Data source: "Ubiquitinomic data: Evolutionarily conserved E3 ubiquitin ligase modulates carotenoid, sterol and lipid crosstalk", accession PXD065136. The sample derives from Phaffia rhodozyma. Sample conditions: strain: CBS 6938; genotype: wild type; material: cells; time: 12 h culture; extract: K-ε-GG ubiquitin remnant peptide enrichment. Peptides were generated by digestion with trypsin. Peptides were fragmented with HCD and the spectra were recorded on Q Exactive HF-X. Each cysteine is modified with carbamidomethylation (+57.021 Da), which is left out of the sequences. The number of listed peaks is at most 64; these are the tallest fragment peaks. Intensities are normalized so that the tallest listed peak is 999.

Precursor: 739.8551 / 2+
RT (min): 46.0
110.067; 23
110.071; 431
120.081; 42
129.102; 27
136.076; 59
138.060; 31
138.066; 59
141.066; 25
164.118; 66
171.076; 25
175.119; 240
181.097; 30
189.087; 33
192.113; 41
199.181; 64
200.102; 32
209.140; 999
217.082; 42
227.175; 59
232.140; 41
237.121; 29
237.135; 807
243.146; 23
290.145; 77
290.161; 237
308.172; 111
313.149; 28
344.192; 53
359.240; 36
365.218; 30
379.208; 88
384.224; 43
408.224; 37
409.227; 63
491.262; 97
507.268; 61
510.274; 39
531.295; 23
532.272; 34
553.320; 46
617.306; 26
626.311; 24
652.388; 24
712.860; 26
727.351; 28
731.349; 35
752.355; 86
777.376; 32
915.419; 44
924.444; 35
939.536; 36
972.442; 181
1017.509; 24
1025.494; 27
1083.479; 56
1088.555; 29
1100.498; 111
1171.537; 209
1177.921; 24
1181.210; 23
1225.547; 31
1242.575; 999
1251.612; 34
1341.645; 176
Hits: {"HVAAQGYGYLEDR": "near certain, 99%"}
PTMs: none
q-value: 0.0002
Measured neutral mass: 1477.696 Da
Stretches of unproven order: G8-Y9, L10-E11
Fragment matches:
ion	m/z
Imm-H	110.07
Imm-Y	136.08
y(1)+	175.12
int AQ	200.10
a(2)+	209.14
b(2)+	237.14
y(2)+	290.15
b(3)-H2O+	290.16
b(3)+	308.17
b(4)+	379.21
b(5)+	507.27
y(4)+	532.27
b(7)+	727.35
y(6)+	752.36
y(7)+	915.42
y(8)+	972.44
y(9)-NH3+	1083.48
y(9)+	1100.50
y(10)+	1171.54
y(11)-NH3+	1225.55
y(11)+	1242.58
y(12)+	1341.65